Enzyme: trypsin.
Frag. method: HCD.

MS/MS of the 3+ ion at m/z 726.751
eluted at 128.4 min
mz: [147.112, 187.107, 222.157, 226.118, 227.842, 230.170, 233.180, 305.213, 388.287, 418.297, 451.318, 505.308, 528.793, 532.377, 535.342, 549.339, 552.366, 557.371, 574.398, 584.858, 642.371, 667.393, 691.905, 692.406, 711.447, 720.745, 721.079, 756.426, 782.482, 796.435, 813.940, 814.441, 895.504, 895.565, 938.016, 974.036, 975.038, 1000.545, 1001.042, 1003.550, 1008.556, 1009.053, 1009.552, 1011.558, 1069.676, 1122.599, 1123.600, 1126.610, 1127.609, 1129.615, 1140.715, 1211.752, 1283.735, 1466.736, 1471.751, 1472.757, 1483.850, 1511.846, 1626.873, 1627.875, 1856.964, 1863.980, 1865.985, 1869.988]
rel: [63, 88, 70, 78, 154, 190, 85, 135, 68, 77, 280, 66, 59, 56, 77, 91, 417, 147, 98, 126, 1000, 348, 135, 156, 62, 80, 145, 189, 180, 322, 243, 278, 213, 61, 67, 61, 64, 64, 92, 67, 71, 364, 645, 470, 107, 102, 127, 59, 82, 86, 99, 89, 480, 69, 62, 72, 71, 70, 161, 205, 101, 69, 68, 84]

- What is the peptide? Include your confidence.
  (+304.21)-LRPGALGGAADVEDTK(+304.21), very high

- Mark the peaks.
  451.318: y_1 +K(+304.21), 552.366: y_2 +T, 667.393: y_3 +D, 796.435: y_4 +E, 895.504: y_5 +V, 418.297: b_1 +(+304.21)-L, 574.398: b_2 +R, 549.339: b_9++, 584.858: b_10++ +A, 1283.735: b_11 +D, 642.371: b_11++, 691.905: b_12++ +V, 1511.846: b_13 +E, 756.426: b_13++, 1626.873: b_14 +D, 813.940: b_14++, 535.342: y_2-NH3, 557.371: b_2-NH3, 711.447: b_4-NH3, 782.482: b_5-NH3, 895.565: b_6-NH3, 505.308: b_8-NH3++, 1483.850: a_13, 720.745: precursor-H2O+++, 721.079: precursor-NH3+++, 226.118: PGA internal, 305.213: tag ion, 692.406: b_12++ isotope, 814.441: b_14++ isotope, 1627.875: b_14 isotope

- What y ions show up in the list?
  y1, y2, y3, y4 and y5.

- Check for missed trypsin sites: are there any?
  No missed sites.

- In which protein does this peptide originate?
  1-phosphatidylinositol 4,5-bisphosphate phosphodiesterase beta-3 (PLCB3, Q01970), residues 1007 to 1022.